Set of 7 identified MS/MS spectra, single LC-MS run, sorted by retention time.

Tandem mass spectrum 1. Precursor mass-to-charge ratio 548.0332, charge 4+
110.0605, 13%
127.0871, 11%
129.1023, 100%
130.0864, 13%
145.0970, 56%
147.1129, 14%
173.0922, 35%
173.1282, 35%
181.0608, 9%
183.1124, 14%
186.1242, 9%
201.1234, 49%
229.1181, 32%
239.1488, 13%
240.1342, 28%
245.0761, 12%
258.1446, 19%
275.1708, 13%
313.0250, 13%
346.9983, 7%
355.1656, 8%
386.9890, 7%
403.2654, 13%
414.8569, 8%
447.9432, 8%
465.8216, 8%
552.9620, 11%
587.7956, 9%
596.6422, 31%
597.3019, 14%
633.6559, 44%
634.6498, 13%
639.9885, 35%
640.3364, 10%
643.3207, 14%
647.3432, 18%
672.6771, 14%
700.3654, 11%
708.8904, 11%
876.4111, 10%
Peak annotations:
* 147.1129 = y1 +K
* 275.1708 = y2 +Q
* 403.2654 = y3 +K
* 876.4111 = y7
* 596.6422 = y15+++
* 672.6771 = y17+++ +VE
* 173.0922 = b2 +AT
* 129.1023 = y1-H2O
* 130.0864 = y1-NH3
* 258.1446 = y2-NH3
* 643.3207 = y11-NH3++
* 145.0970 = a2
Possible sequences:
* ATVEDEKLQGKINDEDKQK at M+1 - 90%

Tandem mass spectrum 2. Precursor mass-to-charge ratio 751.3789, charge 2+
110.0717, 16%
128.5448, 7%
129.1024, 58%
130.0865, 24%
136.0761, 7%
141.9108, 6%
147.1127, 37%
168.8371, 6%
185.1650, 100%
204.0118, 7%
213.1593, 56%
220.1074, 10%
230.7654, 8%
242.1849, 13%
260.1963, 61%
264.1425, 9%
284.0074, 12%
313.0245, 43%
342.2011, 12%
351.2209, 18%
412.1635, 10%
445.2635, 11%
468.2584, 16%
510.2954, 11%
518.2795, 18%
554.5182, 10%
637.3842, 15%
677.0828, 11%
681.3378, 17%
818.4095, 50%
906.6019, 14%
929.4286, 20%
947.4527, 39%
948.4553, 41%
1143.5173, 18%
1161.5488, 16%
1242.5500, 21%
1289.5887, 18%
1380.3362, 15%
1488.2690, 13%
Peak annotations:
* 147.1127 = y1 +K
* 260.1963 = y2 +L
* 518.2795 = y4 +Q(+0.98)E
* 681.3378 = y5 +Y
* 818.4095 = y6 +H
* 947.4527 = y7 +E
* 1289.5887 = y10 +ENV
* 213.1593 = b2 +VL
* 342.2011 = b3 +E
* 1242.5500 = b10
* 129.1024 = y1-H2O
* 130.0865 = y1-NH3
* 242.1849 = y2-H2O
* 929.4286 = y7-H2O
* 1143.5173 = y9-NH3
* 185.1650 = a2
* 110.0717 = imm H
* 136.0761 = imm Y
* 948.4553 = y7 isotope
Possible sequences:
* VLENVEHYQ(+0.98)ELK - 99%

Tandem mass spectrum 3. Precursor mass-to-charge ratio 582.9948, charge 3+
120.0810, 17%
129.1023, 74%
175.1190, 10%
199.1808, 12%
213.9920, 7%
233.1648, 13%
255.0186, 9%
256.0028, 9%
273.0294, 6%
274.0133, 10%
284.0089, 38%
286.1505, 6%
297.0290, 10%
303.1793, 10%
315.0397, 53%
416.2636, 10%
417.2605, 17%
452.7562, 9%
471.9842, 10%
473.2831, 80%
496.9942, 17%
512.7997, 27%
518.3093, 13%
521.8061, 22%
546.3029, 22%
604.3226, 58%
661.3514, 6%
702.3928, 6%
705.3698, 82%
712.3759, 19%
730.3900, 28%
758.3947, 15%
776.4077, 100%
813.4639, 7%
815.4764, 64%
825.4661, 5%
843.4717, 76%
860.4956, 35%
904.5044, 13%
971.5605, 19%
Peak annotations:
* 175.1190 = y1 +R
* 303.1793 = y3 +AG
* 416.2636 = y4 +L
* 473.2831 = y5 +G
* 604.3226 = y6 +M
* 705.3698 = y7 +T
* 776.4077 = y8 +A
* 904.5044 = y9 +K
* 452.7562 = y9++
* 417.2605 = b3 +FIR
* 546.3029 = b4 +E
* 730.3900 = b6 +PS
* 843.4717 = b7 +L
* 971.5605 = b8 +K
* 521.8061 = b9++ +A
* 286.1505 = y3-NH3
* 758.3947 = y8-H2O
* 712.3759 = b6-H2O
* 825.4661 = b7-H2O
* 512.7997 = b9-H2O++
* 233.1648 = a2
* 518.3093 = a4
* 702.3928 = a6
* 815.4764 = a7
* 120.0810 = imm F
Possible sequences:
* FIREPSLKATMGLAGR - 99%

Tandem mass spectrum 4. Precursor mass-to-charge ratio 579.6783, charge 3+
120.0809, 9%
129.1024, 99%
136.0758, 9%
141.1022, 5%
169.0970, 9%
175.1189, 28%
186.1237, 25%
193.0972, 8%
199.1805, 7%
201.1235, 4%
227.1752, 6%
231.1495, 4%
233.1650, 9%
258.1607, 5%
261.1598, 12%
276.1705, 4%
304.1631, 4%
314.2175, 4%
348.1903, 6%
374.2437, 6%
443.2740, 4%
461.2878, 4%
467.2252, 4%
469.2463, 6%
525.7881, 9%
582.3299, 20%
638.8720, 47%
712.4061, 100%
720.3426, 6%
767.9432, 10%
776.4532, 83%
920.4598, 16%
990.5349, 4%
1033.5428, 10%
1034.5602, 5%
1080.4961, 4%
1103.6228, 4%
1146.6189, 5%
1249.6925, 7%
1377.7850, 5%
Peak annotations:
* 175.1189 = y1 +R
* 304.1631 = y2 +E
* 467.2252 = y3 +Y
* 469.2463 = y7++
* 525.7881 = y8++ +L
* 582.3299 = y9++ +L
* 638.8720 = y10++ +L
* 712.4061 = y11++ +F
* 776.4532 = y12++ +K
* 186.1237 = b2 +GK
* 314.2175 = b3 +K
* 461.2878 = b4 +F
* 231.1495 = b4++
* 720.3426 = y5-NH3
* 920.4598 = y7-NH3
* 1033.5428 = y8-NH3
* 1146.6189 = y9-NH3
* 767.9432 = y12-NH3++
* 169.0970 = b2-NH3
* 443.2740 = b4-H2O
* 199.1805 = internal LL-CO
* 201.1235 = internal LS
* 227.1752 = internal LL
* 233.1650 = internal FL-CO
* 261.1598 = internal FL
* 276.1705 = internal KF
* 374.2437 = internal FLL
* 120.0809 = imm F
* 136.0758 = imm Y
Possible sequences:
* GKKFLLLSINRYER - 99%

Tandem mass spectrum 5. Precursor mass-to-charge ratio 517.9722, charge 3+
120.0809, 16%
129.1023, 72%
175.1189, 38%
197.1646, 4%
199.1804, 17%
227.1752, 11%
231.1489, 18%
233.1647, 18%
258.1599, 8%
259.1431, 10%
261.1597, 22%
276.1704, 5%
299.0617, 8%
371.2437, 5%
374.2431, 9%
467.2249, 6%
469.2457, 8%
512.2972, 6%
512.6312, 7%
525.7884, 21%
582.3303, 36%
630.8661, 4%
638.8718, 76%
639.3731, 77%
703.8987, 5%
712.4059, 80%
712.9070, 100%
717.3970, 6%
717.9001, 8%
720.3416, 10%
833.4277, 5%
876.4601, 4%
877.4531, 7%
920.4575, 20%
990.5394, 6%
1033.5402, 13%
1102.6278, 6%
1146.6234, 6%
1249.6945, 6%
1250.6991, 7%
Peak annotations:
* 175.1189 = y1 +R
* 467.2249 = y3 +YE
* 469.2457 = y7++
* 525.7884 = y8++ +L
* 582.3303 = y9++ +L
* 638.8718 = y10++ +L
* 712.4059 = y11++ +F
* 276.1704 = b2 +KF
* 720.3416 = y5-NH3
* 833.4277 = y6-NH3
* 920.4575 = y7-NH3
* 1033.5402 = y8-NH3
* 1146.6234 = y9-NH3
* 703.8987 = y11-NH3++
* 258.1599 = b2-H2O
* 259.1431 = b2-NH3
* 371.2437 = b3-H2O
* 512.2972 = prec-NH3+++
* 199.1804 = internal LL-CO
* 227.1752 = internal LL
* 233.1647 = internal FL-CO
* 261.1597 = internal FL
* 374.2431 = internal FLL
* 120.0809 = imm F
* 512.6312 = prec-NH3+++ isotope
* 639.3731 = y10++ isotope
* 712.9070 = y11++ isotope
Possible sequences:
* KFLLLSINRYER - 99%

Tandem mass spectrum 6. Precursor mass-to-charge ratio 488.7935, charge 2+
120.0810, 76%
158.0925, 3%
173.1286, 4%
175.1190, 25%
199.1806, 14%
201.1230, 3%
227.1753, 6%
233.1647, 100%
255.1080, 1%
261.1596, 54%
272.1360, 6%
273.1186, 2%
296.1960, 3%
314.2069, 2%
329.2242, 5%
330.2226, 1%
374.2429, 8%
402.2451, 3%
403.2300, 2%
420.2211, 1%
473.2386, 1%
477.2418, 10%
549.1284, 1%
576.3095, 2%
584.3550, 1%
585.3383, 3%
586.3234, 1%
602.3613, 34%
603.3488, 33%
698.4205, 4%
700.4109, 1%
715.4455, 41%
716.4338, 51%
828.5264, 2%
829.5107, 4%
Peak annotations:
* 175.1190 = y1 +R
* 403.2300 = y3 +IN(+0.98)
* 603.3488 = y5 +LS
* 716.4338 = y6 +L
* 829.5107 = y7 +L
* 261.1596 = b2 +FL
* 374.2429 = b3 +L
* 158.0925 = y1-NH3
* 272.1360 = y2-H2O
* 273.1186 = y2-NH3
* 473.2386 = y4-NH3
* 585.3383 = y5-H2O
* 586.3234 = y5-NH3
* 698.4205 = y6-H2O
* 233.1647 = a2
* 173.1286 = internal LS-CO
* 199.1806 = internal LL-CO
* 201.1230 = internal LS
* 227.1753 = internal LL
* 296.1960 = internal LLS-H2O
* 314.2069 = internal LLS
* 120.0810 = imm F
Possible sequences:
* FLLLSIN(+0.98)R - 99%

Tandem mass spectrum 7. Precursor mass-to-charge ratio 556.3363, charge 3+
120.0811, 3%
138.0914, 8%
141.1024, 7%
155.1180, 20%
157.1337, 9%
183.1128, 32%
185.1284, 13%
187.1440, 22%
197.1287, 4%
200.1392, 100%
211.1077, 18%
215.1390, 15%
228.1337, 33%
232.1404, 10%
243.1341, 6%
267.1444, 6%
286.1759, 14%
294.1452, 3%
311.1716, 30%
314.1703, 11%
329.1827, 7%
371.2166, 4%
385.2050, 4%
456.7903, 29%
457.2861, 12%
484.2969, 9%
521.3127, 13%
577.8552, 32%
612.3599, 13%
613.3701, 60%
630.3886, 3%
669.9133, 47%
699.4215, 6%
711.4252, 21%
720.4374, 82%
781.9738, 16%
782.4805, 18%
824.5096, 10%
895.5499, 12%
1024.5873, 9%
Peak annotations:
* 232.1404 = y2 +GR
* 456.7903 = y8++
* 521.3127 = y9++ +E
* 577.8552 = y10++ +L
* 613.3701 = y11++ +A
* 669.9133 = y12++ +L
* 720.4374 = y13++ +T
* 228.1337 = b2 +NL
* 329.1827 = b3 +T
* 371.2166 = y3-NH3
* 484.2969 = y4-NH3
* 612.3599 = y5-NH3
* 711.4252 = y6-NH3
* 824.5096 = y7-NH3
* 895.5499 = y8-NH3
* 1024.5873 = y9-NH3
* 211.1077 = b2-NH3
* 311.1716 = b3-H2O
* 200.1392 = a2
* 157.1337 = internal LA-CO
* 185.1284 = internal LA
* 187.1440 = internal LT-CO
* 197.1287 = internal LT-H2O
* 215.1390 = internal LT
* 243.1341 = internal LE
* 286.1759 = internal TLA
* 314.1703 = internal ALE
* 385.2050 = internal ALEA
Possible sequences:
* NLTLALEALVQLRGR - 99%

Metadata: Taxonomy: Homo sapiens. Peptides were produced with trypsin as the protease. Fragmented by HCD.